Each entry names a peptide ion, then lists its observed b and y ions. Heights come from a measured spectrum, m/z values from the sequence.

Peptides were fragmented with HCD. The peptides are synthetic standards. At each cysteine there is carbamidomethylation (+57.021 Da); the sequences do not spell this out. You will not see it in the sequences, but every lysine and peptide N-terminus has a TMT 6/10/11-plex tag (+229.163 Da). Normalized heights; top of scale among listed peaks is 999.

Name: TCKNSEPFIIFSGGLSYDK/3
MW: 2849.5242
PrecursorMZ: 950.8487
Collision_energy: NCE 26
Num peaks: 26
376.276 282 y(1)
491.303 90 y(2)
525.294 38 b(5)²⁺
589.816 371 b(6)²⁺
601.816 51 y(9)²⁺
638.342 38 b(7)²⁺
654.366 141 y(3)
711.876 423 b(8)²⁺
741.398 397 y(4)
768.418 922 b(9)²⁺
824.960 999 b(10)²⁺
836.961 51 y(13)²⁺
854.482 77 y(5)
898.495 487 b(11)²⁺
911.504 154 y(6)
942.010 320 b(12)²⁺
968.525 333 y(7)
970.521 166 b(13)²⁺
999.032 179 b(14)²⁺
1055.557 423 y(8)
1099.090 90 b(16)²⁺
1178.624 115 b(6)
1180.649 38 y(17)²⁺
1202.625 282 y(9)
1238.135 51 b(18)²⁺
1315.710 90 y(10)

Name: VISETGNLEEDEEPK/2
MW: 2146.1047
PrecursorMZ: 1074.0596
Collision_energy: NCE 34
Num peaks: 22
329.239 470 b(1)
376.276 80 y(1)
442.323 270 b(2)
473.328 999 y(2)
529.355 110 b(3)
602.371 90 y(3)
658.397 160 b(4)
731.414 180 y(4)
759.445 80 b(5)
816.466 40 b(6)
846.441 50 y(5)
930.509 80 b(7)
975.483 40 y(6)
1043.593 50 b(8)
1104.526 30 y(7)
1172.636 40 b(9)
1217.610 20 y(8)
1301.679 20 b(10)
1388.674 20 y(10)
1416.706 30 b(11)
1489.722 10 y(11)
1674.791 10 b(13)

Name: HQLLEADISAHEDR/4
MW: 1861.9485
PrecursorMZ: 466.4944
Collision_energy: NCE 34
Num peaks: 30
175.119 370 y(1)
184.118 80 b(1)²⁺
248.147 939 b(2)²⁺
278.627 280 y(4)²⁺
290.146 160 y(2)
304.690 420 b(3)²⁺
314.146 110 y(5)²⁺
357.662 230 y(6)²⁺
361.232 70 b(4)²⁺
367.229 999 b(1)
414.204 250 y(7)²⁺
419.188 270 y(3)
425.753 140 b(5)²⁺
461.271 70 b(6)²⁺
471.717 140 y(8)²⁺
495.288 909 b(2)
507.236 230 y(9)²⁺
518.785 250 b(7)²⁺
556.247 380 y(4)
571.757 140 y(10)²⁺
608.372 410 b(3)
627.284 330 y(5)
628.299 180 y(11)²⁺
714.317 809 y(6)
721.456 40 b(4)
827.401 160 y(7)
942.428 130 y(8)
1013.465 160 y(9)
1036.562 30 b(7)
1142.507 30 y(10)

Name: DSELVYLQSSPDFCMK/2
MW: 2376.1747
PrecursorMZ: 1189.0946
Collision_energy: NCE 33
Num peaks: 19
345.197 220 b(1)
376.276 360 y(1)
432.229 110 b(2)
507.316 110 y(2)
561.272 390 b(3)
667.347 140 y(3)
674.356 719 b(4)
773.424 999 b(5)
814.415 490 y(4)
936.488 639 b(6)
1026.495 509 y(6)
1049.572 420 b(7)
1113.527 220 y(7)
1177.630 200 b(8)
1200.559 420 y(8)
1264.662 180 b(9)
1328.618 260 y(9)
1441.702 260 y(10)
1604.765 230 y(11)

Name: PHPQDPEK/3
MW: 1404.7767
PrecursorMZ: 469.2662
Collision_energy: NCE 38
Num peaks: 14
232.645 70 b(2)²⁺
281.171 30 b(3)²⁺
301.689 160 y(3)²⁺
345.200 110 b(4)²⁺
376.276 290 y(1)
402.714 180 b(5)²⁺
464.282 999 b(2)
471.758 50 y(6)²⁺
505.318 200 y(2)
602.371 889 y(3)
717.398 180 y(4)
804.420 80 b(5)
845.457 30 y(5)
942.509 20 y(6)

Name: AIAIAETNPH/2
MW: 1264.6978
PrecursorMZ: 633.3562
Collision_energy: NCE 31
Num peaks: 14
156.077 390 y(1)
253.130 999 y(2)
301.207 110 b(1)
367.172 40 y(3)
414.291 140 b(2)
468.220 70 y(4)
485.328 210 b(3)
598.413 310 b(4)
668.300 20 y(6)
669.450 230 b(5)
798.492 330 b(6)
852.421 30 y(8)
899.540 200 b(7)
1013.583 420 b(8)

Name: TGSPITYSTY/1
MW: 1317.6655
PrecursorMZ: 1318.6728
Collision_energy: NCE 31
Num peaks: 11
283.129 60 y(2)
331.218 210 b(1)
388.239 190 b(2)
475.271 999 b(3)
572.324 70 b(4)
685.408 979 b(5)
786.456 879 b(6)
844.409 130 y(7)
949.519 579 b(7)
1036.551 500 b(8)
1137.599 240 b(9)